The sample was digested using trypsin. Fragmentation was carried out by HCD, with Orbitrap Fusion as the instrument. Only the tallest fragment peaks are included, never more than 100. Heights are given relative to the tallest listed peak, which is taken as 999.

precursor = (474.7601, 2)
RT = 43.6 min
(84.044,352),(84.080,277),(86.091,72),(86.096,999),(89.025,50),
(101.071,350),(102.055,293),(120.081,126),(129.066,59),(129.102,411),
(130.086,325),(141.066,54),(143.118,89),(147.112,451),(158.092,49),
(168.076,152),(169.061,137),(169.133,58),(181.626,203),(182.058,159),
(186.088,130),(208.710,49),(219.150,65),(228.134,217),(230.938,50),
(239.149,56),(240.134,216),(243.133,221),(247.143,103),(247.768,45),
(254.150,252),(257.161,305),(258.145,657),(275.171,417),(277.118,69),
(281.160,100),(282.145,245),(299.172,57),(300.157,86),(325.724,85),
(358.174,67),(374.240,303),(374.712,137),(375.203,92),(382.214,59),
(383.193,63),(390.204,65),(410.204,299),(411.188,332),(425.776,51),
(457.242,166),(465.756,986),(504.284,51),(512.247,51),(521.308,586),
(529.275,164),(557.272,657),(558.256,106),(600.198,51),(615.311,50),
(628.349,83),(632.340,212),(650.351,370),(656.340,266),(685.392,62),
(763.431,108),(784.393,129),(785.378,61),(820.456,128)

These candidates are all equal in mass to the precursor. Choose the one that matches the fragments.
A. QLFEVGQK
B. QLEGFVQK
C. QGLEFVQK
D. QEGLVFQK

Which one? C, QGLEFVQK. Number of matched b and y ions: 3 for A, 5 for B, 9 for C and 4 for D.

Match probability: 0.99
Peak assignments: 147.112 is y1 | 275.171 is y2 | 374.240 is y3 | 521.308 is y4 | 650.351 is y5 | 763.431 is y6 | 820.456 is y7 | 186.088 is b2 | 299.172 is b3 | 129.102 is y1-18 | 130.086 is y1-17 | 257.161 is y2-18 | 258.145 is y2-17 | 504.284 is y4-17 | 632.340 is y5-18 | 168.076 is b2-18 | 169.061 is b2-17 | 281.160 is b3-18 | 282.145 is b3-17 | 410.204 is b4-18 | 411.188 is b4-17 | 557.272 is b5-18 | 558.256 is b5-17 | 656.340 is b6-18 | 784.393 is b7-18 | 785.378 is b7-17 | 101.071 is a1 | 158.092 is a2 | 465.756 is precursor-18^2+ | 219.150 is internal FV-28 | 228.134 is internal VQ | 243.133 is internal LE | 247.143 is internal FV | 277.118 is internal EF | 300.157 is internal GLE | 375.203 is internal FVQ | 390.204 is internal LEF | 84.044 is immonium E-18 | 84.080 is immonium K-17 | 86.096 is immonium L/I | 102.055 is immonium E | 120.081 is immonium F